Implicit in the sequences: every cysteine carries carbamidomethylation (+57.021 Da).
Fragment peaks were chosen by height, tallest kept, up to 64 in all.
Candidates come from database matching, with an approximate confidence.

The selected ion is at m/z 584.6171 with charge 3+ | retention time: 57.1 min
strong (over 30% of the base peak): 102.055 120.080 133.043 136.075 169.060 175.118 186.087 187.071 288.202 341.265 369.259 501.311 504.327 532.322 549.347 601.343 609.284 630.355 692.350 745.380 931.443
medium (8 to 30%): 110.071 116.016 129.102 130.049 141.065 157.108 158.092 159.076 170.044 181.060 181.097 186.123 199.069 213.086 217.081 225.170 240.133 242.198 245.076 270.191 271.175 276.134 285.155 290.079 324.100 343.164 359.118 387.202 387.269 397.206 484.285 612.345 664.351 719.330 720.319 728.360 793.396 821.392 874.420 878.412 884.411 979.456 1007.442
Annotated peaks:
102.055: immonium E
532.322: b4
369.259: b3
175.118: y1
745.380: y6
136.075: immonium Y
133.043: immonium C(cam)
630.355: y5
931.443: y8
501.311: y4
288.202: y2
504.327: a4
187.071: internal-EG
692.350: b5
169.060: internal-EG-H2O
341.265: a3
878.412: b7
821.392: b6
793.396: a6
874.420: y7
387.269: y3
290.079: internal-CE
270.191: b2
158.092: y1-NH3
159.076: internal-EG-CO
245.076: internal-ED
359.118: internal-DEN
612.345: y5-H2O
484.285: y4-NH3
324.100: internal-YC
271.175: y2-NH3
242.198: a2
217.081: internal-ED-CO
157.108: y1-H2O
728.360: y6-NH3
Possible peptides:
- RIVYCEGEDENVLR, 99%
Modified residues: only the fixed ones; Mass error: -0.8 ppm; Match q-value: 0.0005; Neutral mass: 1750.829 Da

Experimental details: Peptides were generated by digestion with trypsin. Fragmentation: HCD; instrument: Q Exactive.